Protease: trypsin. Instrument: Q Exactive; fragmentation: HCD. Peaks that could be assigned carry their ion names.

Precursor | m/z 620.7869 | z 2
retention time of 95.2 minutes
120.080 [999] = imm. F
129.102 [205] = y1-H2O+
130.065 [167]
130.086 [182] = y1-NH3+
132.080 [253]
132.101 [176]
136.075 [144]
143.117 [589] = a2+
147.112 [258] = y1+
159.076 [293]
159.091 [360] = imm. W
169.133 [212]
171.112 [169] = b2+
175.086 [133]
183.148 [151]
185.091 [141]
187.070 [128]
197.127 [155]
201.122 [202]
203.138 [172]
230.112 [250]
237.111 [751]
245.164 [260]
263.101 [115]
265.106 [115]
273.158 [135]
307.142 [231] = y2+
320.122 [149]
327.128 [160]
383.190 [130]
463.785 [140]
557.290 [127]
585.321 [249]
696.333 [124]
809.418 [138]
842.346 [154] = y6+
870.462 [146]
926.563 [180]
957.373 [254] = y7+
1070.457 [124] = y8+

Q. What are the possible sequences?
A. GLLDSDWFC[+57.0215]K (confidence 0.99)

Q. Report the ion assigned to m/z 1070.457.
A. Identity of m/z 1070.457: y8+ - the last 8 residues (LDSDWFCK), charge 1+.

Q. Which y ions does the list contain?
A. y1, y2, y6, y7 and y8.

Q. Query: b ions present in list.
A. b2.

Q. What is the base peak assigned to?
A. m/z: 120.080 | Ion: imm. F | Description: the immonium ion of phenylalanine